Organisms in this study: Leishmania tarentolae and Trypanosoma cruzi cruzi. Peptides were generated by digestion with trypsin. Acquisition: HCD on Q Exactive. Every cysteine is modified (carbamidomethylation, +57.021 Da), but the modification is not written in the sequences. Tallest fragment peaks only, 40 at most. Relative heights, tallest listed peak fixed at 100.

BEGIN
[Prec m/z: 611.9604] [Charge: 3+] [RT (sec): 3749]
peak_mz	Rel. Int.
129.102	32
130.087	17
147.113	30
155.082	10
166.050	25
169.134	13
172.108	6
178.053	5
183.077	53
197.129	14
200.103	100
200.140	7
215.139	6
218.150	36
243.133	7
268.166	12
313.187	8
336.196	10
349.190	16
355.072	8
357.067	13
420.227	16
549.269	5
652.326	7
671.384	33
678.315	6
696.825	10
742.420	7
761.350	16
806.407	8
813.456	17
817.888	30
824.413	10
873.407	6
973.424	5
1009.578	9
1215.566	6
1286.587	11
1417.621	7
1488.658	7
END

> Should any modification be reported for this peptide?
Negative.

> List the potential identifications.
AQLEAERQTEEEAMAK (prob. 99%)

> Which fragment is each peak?
147.113 y1
218.150 y2
349.190 y3
420.227 y4
549.269 y5
678.315 y6
696.825 y12(2+)
761.350 y13(2+)
817.888 y14(2+)
200.103 b2
313.187 b3
129.102 y1-H2O
130.087 y1-NH3
200.140 y2-H2O
873.407 y15-NH3(2+)
183.077 b2-NH3
172.108 a2
215.139 int. LE-CO
243.133 int. LE

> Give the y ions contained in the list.
y1, y2, y3, y4, y5, y6, y12, y13 and y14.

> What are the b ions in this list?
b2 and b3.